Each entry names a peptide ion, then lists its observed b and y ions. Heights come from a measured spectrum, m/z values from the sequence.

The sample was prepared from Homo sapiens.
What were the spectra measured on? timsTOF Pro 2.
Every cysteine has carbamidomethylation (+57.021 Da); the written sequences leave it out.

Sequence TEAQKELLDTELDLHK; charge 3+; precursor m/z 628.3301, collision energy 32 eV
    231.10 = 70 b2
    302.13 = 40 b3
    397.26 = 45 y3
    400.71 = 69 b7^2+
    428.23 = 73 y7^2+
    430.19 = 56 b4
    457.25 = 70 b8^2+
    485.75 = 79 y8^2+
    512.28 = 50 y4
    514.77 = 57 b9^2+
    542.29 = 49 y9^2+
    558.29 = 59 b5
    598.83 = 56 y10^2+
    625.37 = 61 y5
    629.81 = 46 b11^2+
    663.35 = 52 y11^2+
    686.35 = 34 b12^2+
    687.33 = 61 b6
    727.40 = 92 y12^2+
    743.87 = 30 b13^2+
    754.41 = 92 y6
    791.43 = 40 y13^2+
    800.41 = 100 b14^2+
    800.41 = 74 b7
    826.95 = 62 y14^2+
    855.46 = 98 y7
    891.47 = 56 y15^2+
    913.50 = 36 b8
    970.48 = 62 y8
    1028.53 = 34 b9
    1083.57 = 27 y9
    1258.62 = 27 b11
    1325.69 = 22 y11
    1453.79 = 35 y12

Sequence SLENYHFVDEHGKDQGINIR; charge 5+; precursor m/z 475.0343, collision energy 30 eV
    288.20 = 40 y2
    372.67 = 44 b6^2+
    402.25 = 100 y3
    408.22 = 19 y7^2+
    472.27 = 66 y8^2+
    500.78 = 30 y9^2+
    515.33 = 30 y4
    569.31 = 54 y10^2+
    572.35 = 40 y5
    633.83 = 45 y11^2+
    686.30 = 29 b11^2+
    691.34 = 39 y12^2+
    700.41 = 42 y6
    815.44 = 23 y7
    943.53 = 28 y8
    1000.55 = 26 y9
    1381.68 = 8 y12

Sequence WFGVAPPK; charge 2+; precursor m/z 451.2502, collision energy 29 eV
    244.17 = 16 y2
    334.15 = 8 b2
    341.22 = 98 y3
    391.18 = 10 b3
    412.26 = 31 y4
    490.24 = 8 b4
    511.32 = 7 y5
    561.28 = 2 b5
    568.35 = 100 y6
    658.33 = 6 b6
    715.41 = 34 y7

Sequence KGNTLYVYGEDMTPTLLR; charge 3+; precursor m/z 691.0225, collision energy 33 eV
    300.20 = 33 y5^2+
    350.72 = 41 y6^2+
    401.21 = 27 b4
    401.29 = 22 y3
    502.33 = 24 y4
    514.30 = 29 b5
    599.39 = 100 y5
    620.80 = 24 b11^2+
    677.36 = 17 b6
    686.32 = 41 b12^2+
    700.44 = 45 y6
    736.84 = 31 b13^2+
    776.43 = 36 b7
    831.48 = 13 y7
    939.49 = 28 b8
    943.47 = 18 y16^2+
    946.50 = 31 y8
    996.51 = 20 b9
    1125.56 = 10 b10
    1132.57 = 6 y10
    1240.58 = 18 b11
    1371.62 = 8 b12

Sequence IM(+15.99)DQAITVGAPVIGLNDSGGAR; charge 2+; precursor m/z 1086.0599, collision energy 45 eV
    246.16 = 2 y2
    261.13 = 14 b2
    303.18 = 9 y3
    360.20 = 15 y4
    376.15 = 25 b3
    447.23 = 41 y5
    504.21 = 38 b4
    562.26 = 12 y6
    575.25 = 98 b5
    676.30 = 41 y7
    688.33 = 100 b6
    789.38 = 45 b7
    789.38 = 28 y8
    846.41 = 50 y9
    888.45 = 75 b8
    945.47 = 9 b9
    959.49 = 22 y10
    1016.51 = 52 b10
    1058.56 = 5 y11
    1113.56 = 13 b11
    1155.61 = 55 y12
    1212.63 = 8 b12
    1226.65 = 22 y13
    1283.67 = 51 y14
    1325.71 = 3 b13
    1382.73 = 11 b14
    1382.74 = 28 y15
    1483.79 = 15 y16
    1596.87 = 5 y17
    1609.86 = 2 b16
    1667.91 = 9 y18